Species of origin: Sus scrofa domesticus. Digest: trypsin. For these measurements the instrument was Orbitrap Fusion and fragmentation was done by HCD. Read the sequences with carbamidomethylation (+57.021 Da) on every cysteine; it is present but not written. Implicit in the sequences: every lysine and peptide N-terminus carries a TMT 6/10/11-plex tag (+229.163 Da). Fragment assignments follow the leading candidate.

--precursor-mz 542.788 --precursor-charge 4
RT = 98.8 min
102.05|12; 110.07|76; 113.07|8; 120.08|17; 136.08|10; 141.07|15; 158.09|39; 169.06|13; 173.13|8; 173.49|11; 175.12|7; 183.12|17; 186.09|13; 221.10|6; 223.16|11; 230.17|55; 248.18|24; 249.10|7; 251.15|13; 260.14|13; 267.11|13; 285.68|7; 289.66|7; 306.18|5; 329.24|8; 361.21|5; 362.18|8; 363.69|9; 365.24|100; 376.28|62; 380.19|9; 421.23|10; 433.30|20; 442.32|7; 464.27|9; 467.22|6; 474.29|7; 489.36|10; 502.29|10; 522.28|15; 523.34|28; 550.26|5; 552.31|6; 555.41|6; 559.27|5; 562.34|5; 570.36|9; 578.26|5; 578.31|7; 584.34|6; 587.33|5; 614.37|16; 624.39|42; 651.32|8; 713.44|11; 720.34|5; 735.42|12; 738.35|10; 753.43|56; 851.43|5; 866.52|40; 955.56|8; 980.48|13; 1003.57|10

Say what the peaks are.
376.28: y1, 523.34: y2, 624.39: y3, 753.43: y4, 866.52: y5, 1003.57: y6, 502.29: y6++, 578.31: b3, 735.42: y4-H2O, 362.18: int(LEH-H2O), 380.19: int(LEH), 467.22: int(SLEH), 102.05: immonium E, 110.07: immonium H, 120.08: immonium F, 136.08: immonium Y, 230.17: cleaved tag

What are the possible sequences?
{"NAYEESLEHLETFK": "very high"}

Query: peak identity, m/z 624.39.
That peak, m/z 624.39, is y3: the last 3 residues (TFK), charge 1+.